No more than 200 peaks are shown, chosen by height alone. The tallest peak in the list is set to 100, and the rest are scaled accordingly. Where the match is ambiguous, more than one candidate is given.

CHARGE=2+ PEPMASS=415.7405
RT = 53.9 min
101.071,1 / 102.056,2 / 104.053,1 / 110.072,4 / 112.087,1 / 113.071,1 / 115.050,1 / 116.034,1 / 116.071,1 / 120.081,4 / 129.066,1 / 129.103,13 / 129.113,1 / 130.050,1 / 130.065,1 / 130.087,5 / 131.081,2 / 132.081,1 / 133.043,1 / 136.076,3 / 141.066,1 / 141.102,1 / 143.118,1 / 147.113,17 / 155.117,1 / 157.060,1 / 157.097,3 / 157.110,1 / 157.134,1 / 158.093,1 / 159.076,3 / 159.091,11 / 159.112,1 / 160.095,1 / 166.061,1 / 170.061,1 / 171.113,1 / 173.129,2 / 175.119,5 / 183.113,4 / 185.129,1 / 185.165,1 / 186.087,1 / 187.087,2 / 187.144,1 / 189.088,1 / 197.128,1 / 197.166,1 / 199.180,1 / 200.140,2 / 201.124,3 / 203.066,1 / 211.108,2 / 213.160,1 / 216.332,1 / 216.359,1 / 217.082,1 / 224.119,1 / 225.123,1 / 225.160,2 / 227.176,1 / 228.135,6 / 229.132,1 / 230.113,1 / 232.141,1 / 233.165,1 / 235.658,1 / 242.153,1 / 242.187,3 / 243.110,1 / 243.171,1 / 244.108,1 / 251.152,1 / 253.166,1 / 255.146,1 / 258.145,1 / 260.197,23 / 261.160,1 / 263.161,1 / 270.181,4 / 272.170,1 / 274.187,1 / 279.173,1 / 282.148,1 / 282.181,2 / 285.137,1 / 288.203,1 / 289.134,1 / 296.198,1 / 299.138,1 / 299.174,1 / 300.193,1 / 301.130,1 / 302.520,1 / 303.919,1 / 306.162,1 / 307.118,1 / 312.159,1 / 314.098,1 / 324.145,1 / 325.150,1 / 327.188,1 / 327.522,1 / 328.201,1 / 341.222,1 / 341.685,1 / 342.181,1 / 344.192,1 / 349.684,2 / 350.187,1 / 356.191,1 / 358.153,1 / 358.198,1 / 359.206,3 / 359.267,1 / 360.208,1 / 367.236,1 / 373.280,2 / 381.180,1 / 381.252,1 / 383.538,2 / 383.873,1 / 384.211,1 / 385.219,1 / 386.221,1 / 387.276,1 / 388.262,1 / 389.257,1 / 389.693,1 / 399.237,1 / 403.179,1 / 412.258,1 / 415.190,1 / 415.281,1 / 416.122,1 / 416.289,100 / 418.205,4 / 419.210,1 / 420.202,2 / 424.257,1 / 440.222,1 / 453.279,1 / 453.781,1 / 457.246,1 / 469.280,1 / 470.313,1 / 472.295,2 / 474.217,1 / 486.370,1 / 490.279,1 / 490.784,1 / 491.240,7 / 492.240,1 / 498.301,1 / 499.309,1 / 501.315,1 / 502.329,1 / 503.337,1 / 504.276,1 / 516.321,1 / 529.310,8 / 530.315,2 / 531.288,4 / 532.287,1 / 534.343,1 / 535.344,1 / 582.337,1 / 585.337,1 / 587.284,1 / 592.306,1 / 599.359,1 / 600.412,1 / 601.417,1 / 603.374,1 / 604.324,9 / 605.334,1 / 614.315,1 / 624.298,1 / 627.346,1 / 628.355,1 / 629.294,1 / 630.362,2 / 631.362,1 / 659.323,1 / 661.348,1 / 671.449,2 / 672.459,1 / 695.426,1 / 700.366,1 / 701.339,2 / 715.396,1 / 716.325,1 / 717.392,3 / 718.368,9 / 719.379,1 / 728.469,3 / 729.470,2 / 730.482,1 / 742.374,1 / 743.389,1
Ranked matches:
1. LSVLGEGR (confidence 0.90)
Mods: none
Elemental formula: C35H63N11O12
Matched intensity: 9%
Backbone bonds with an ion: 6 of 7
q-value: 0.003
Organism: Mus musculus
Explained peaks:
102.056 → E immonium
112.087 → R-NH3 immonium
129.113 → R immonium
157.110 → y1-H2O
158.093 → y1-NH3
173.129 → a2
175.119 → y1
183.113 → b2-H2O
201.124 → b2
232.141 → y2
282.181 → b3-H2O
300.193 → b3
418.205 → y4
419.210 → y4 isotope
531.288 → y5
532.287 → y5 isotope
630.362 → y6
631.362 → y6 isotope
700.366 → y7-NH3
717.392 → y7
Apparently also in the isolation window: GGWGISPR (2+), giving b2 115.050, y2 272.170, b3 301.130, b4 358.153, y3 359.206, y5 529.310

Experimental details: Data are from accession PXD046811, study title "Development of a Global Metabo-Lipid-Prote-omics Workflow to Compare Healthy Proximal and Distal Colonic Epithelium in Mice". Sampled organism(s): Mus musculus. Proximal and distal colonic epithelium of healthy wild-type mice were compared using a combined metabolomics, lipidomics and proteomics workflow. Each colon region was sampled from four mice in three biopsies each. The proteomics data are label-free. Recorded for this sample: genotype: wild type; health: healthy. Digestion was done with trypsin. Measured on Q Exactive HF-X (HCD).